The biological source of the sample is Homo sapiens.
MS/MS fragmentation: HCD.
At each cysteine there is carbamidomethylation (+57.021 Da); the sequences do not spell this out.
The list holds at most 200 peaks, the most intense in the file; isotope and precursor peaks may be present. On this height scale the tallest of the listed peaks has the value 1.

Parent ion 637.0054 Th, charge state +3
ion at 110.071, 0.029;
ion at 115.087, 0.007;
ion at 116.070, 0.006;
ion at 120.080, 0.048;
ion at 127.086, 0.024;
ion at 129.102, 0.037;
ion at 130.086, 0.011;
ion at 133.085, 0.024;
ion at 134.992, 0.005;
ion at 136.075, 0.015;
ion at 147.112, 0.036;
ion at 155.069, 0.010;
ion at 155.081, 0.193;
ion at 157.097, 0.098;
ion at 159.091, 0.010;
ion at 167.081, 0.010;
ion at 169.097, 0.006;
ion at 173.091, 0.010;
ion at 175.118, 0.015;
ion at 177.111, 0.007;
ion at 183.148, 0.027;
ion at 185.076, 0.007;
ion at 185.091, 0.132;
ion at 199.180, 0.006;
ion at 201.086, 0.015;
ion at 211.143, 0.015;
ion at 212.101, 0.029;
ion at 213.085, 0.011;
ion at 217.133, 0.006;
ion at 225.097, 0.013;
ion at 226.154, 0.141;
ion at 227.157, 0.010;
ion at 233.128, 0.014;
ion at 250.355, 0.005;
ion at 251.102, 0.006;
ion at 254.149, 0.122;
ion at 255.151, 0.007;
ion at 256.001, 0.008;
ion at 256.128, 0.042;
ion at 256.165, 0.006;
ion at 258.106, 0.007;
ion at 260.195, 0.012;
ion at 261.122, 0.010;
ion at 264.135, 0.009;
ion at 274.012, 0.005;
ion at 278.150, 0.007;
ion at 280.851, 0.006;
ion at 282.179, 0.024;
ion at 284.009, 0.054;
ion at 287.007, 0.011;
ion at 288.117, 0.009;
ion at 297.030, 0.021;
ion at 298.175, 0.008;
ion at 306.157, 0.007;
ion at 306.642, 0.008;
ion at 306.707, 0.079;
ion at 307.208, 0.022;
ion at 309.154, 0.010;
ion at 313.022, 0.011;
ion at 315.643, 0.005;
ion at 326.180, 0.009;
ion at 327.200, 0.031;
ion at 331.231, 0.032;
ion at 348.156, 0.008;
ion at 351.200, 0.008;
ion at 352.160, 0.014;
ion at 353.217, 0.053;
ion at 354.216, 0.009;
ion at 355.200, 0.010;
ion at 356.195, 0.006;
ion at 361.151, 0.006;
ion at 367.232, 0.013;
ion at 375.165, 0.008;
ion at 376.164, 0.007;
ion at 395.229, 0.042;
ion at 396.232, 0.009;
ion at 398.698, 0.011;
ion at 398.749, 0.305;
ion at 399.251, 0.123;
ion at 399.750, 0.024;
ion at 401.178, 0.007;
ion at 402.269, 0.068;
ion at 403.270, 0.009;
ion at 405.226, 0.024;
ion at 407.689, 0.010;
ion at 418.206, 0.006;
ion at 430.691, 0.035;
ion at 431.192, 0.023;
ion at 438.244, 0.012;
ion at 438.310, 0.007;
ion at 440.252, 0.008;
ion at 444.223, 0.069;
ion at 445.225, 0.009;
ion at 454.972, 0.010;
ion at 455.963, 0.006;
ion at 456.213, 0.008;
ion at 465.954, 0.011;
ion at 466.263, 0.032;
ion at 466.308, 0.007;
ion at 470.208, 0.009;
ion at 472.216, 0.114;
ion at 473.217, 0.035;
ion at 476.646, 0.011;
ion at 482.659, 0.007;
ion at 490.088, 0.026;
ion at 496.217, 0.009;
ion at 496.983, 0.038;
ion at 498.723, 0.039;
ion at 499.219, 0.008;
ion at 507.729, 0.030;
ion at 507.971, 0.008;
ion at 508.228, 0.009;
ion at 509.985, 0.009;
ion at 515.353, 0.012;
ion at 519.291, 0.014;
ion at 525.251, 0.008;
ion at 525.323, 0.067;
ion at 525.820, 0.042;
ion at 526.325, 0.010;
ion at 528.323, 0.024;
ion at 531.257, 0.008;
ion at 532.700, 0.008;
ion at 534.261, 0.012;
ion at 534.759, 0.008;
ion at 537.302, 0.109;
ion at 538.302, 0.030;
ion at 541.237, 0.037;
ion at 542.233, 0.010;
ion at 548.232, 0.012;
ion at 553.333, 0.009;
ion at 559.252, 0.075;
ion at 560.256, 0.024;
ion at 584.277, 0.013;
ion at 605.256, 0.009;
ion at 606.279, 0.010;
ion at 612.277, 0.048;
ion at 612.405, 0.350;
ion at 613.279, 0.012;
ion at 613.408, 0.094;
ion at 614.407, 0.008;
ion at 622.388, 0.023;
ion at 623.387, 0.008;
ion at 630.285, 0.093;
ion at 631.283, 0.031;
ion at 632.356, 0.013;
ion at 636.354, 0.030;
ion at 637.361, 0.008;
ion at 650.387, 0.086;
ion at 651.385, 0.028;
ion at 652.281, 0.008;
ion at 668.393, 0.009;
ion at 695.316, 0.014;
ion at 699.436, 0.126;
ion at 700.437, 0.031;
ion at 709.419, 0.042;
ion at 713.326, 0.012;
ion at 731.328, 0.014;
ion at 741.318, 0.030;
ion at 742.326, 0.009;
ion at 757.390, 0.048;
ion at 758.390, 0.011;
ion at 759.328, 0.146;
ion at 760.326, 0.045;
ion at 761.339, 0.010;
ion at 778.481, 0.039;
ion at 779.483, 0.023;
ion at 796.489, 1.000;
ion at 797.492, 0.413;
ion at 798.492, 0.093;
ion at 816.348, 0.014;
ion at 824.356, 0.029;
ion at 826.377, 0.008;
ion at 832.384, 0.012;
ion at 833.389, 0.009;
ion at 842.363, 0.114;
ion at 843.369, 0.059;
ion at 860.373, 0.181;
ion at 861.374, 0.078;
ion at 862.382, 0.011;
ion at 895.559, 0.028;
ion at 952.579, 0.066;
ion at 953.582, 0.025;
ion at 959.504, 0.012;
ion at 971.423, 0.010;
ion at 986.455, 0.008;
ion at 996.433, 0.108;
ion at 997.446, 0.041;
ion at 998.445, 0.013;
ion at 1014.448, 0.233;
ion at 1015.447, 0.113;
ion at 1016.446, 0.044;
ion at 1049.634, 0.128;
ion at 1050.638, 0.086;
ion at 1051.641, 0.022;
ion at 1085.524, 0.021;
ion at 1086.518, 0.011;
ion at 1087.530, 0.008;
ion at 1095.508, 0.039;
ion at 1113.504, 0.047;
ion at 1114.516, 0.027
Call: PGGPYSAETPGVPSPIAALK
Confidence in the match: 99%
Other candidates: none
Modified residues: none
Cleavages seen: 18 of 19
Peaks accounted for:
147.11 y(1)
260.20 y(2)
331.23 y(3)
402.27 y(4)
515.35 y(5)
612.41 y(6)
306.71 y(6)++
699.44 y(7)
796.49 y(8)
398.75 y(8)++
895.56 y(9)
952.58 y(10)
1049.63 y(11)
525.32 y(11)++
155.08 b(2)
212.10 b(3)
309.15 b(4)
472.22 b(5)
559.25 b(6)
630.29 b(7)
759.33 b(8)
860.37 b(9)
1014.45 b(11)
129.10 y(1)-H2O
130.09 y(1)-NH3
778.48 y(8)-H2O
541.24 b(6)-H2O
612.28 b(7)-H2O
741.32 b(8)-H2O
842.36 b(9)-H2O
996.43 b(11)-H2O
1095.51 b(12)-H2O
127.09 a(2)
444.22 a(5)
531.26 a(6)
731.33 a(8)
832.38 a(9)
986.46 a(11)
157.10 int. GV
167.08 int. PS-H2O
173.09 int. AE-CO
183.15 int. PI-CO
185.09 int. PS
201.09 int. AE
211.14 int. PI
233.13 int. PY-CO
251.10 int. YS
254.15 int. PGV
256.13 int. TPG
256.17 int. IAA
261.12 int. PY
282.18 int. PIA
288.12 int. SAE
298.18 int. SPI
348.16 int. PYS
351.20 int. PGVP
353.22 int. PIAA
375.17 int. GGPY
395.23 int. PSPI
466.26 int. PSPIA
537.30 int. PSPIAA
548.23 int. PYSAE
136.08 immonium Y
255.15 int. PGV isotope
307.21 y(6)++ isotope
354.22 int. PIAA isotope
396.23 int. PSPI isotope
399.25 y(8)++ isotope
399.75 y(8)++ 2nd isotope
403.27 y(4) isotope
445.23 a(5) isotope
473.22 b(5) isotope
525.82 y(11)++ isotope
526.33 y(11)++ 2nd isotope
538.30 int. PSPIAA isotope
560.26 b(6) isotope
613.28 b(7)-H2O isotope
613.41 y(6) isotope
614.41 y(6) 2nd isotope
631.28 b(7) isotope
700.44 y(7) isotope
742.33 b(8)-H2O isotope
760.33 b(8) isotope
779.48 y(8)-H2O isotope
797.49 y(8) isotope
798.49 y(8) 2nd isotope
833.39 a(9) isotope
843.37 b(9)-H2O isotope
861.37 b(9) isotope
862.38 b(9) 2nd isotope
953.58 y(10) isotope
1015.45 b(11) isotope
1016.45 b(11) 2nd isotope
1050.64 y(11) isotope
1051.64 y(11) 2nd isotope